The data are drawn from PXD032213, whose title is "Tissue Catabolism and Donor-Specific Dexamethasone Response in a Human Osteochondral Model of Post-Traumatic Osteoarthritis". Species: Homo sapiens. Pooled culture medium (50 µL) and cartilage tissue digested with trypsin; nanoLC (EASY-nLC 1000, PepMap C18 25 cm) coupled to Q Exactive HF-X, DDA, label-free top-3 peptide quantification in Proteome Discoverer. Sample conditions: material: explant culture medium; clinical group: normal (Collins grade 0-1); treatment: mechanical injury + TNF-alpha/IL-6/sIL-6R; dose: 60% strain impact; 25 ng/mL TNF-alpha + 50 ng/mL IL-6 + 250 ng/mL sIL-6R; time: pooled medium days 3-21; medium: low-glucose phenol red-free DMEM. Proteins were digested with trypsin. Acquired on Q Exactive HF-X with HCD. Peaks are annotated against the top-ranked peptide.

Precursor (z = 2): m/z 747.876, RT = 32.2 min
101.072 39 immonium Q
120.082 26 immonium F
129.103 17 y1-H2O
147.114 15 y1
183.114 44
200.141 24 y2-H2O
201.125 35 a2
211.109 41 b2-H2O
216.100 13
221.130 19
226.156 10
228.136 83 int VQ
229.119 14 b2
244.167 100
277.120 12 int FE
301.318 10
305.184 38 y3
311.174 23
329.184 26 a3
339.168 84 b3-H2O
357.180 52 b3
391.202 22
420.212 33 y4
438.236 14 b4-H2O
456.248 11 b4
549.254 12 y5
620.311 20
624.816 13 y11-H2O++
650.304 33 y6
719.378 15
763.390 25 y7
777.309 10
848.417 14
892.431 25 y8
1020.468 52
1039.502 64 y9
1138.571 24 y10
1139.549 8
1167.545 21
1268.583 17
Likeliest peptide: EVQVFEITEN[Deamidated]SAK
Assignment confidence: very strong, 99%
Chemical formula: C65H103N15O25
Protein match: Collagen alpha-3(VI) chain (COL6A3, P12111)
Protein positions: 2994-3006
Species: Homo sapiens
Residues whose order the peaks leave open: E1-V2, S11-A12